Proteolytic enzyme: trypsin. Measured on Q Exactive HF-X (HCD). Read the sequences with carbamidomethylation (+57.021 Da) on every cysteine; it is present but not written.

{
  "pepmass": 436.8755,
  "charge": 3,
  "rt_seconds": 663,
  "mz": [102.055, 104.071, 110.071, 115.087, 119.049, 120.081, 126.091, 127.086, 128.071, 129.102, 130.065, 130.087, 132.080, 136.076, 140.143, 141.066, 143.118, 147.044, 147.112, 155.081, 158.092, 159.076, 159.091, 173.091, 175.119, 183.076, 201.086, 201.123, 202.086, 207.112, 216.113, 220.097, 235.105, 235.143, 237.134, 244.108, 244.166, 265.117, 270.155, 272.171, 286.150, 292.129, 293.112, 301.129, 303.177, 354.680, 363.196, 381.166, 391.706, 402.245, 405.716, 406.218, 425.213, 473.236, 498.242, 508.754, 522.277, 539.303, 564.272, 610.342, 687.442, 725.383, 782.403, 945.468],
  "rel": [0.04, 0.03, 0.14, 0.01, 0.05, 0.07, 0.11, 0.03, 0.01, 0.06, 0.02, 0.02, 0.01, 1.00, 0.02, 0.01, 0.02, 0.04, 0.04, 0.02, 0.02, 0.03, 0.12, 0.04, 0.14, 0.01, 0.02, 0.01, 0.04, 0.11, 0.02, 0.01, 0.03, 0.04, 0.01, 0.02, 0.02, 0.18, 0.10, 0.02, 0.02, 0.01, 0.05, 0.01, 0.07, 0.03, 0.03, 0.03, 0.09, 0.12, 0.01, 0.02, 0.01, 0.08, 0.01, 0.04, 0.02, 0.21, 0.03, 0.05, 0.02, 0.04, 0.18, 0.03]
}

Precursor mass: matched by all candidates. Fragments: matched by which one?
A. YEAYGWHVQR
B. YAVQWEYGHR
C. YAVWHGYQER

A.

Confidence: very strong
Peak identities: immonium E at 102.055, immonium H at 110.071, immonium Y at 136.076, y1-17 at 158.092, immonium W at 159.091, internal-EA-28 at 173.091, y1 at 175.119, internal-EA-18 at 183.076, internal-EA at 201.086, internal-AY-28 at 207.112, internal-GW-28 at 216.113, internal-AY at 235.105, internal-HV at 237.134, internal-GW at 244.108, a2 at 265.117, y4^2+ at 270.155, y2-17 at 286.150, internal-AYG at 292.129, b2 at 293.112, y2 at 303.177, y5-17^2+ at 354.680, y5^2+ at 363.196, internal-GWH at 381.166, y6^2+ at 391.706, y3 at 402.245, y7^2+ at 473.236, y8^2+ at 508.754, y4-17 at 522.277, y4 at 539.303, y9-18^2+ at 564.272, y5 at 725.383, y6 at 782.403, y7 at 945.468